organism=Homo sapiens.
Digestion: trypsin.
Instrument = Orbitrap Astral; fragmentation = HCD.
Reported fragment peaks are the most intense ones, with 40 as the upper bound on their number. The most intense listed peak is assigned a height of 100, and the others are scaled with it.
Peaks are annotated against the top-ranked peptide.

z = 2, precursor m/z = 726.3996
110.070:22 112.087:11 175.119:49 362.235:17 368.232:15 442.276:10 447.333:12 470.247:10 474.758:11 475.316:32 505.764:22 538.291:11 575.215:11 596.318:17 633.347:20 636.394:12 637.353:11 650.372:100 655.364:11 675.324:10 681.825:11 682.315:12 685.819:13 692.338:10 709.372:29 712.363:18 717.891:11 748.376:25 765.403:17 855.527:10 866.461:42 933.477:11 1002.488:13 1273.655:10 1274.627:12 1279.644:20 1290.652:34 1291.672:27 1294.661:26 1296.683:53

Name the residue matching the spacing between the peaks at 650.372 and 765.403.
The separation is 115.031, consistent with aspartate (D) at residue mass 115.027.

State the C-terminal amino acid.
Arginine, R.

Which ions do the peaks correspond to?
175.119 [y1 +R], 442.276 [y4 +GPI], 650.372 [y6 +HA], 765.403 [y7 +D], 362.235 [b1 +[TMTpro]-G], 475.316 [b2 +L], 470.247 [b6^2+], 505.764 [b7^2+ +A], 368.232 [y3-17], 633.347 [y6-17], 748.376 [y7-17], 717.891 [precursor-17^2+], 110.070 [H immonium], 112.087 [R-17 immonium]

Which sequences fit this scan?
[TMTpro]-GLPDDHAGPIR [0.99]

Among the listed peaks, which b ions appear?
b1, b2, b6 and b7.